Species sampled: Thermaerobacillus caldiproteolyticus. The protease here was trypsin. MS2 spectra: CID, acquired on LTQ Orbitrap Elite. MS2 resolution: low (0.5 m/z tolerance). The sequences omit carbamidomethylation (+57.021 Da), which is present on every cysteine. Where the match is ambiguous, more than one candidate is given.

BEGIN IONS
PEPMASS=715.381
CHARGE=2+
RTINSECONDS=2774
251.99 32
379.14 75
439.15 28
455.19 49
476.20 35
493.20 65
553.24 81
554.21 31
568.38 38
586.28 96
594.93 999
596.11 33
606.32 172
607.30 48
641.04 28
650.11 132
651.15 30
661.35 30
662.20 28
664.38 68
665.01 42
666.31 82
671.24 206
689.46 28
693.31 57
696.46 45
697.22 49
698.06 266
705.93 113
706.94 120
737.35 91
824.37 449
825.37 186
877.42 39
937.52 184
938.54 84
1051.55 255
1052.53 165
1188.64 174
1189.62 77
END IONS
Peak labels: 439.15 -> y3 | 553.24 -> y4 | 666.31 -> y5 | 737.35 -> y6 | 824.37 -> y7 | 937.52 -> y8 | 1051.55 -> y9 | 1188.64 -> y10 | 594.93 -> y10^2 | 379.14 -> b3 | 493.20 -> b4 | 606.32 -> b5 | 693.31 -> b6 | 877.42 -> b8 | 476.20 -> b4-17 | 554.21 -> y4+i | 607.30 -> b5+i | 825.37 -> y7+i | 938.54 -> y8+i | 1052.53 -> y9+i | 1189.62 -> y10+i
Best candidate: IQHNISALNTYR
How sure: firm, 99%
Mods: none | Matched intensity: 70% | Cleavages seen: 8 of 11 | From protein: Flagellin (HNR31_001396, A0A7W0BXJ9) | Residues: 3-14 | Precursor neutral mass: 1428.747 Da | Residues whose order the peaks leave open: I1-Q2, T10-R12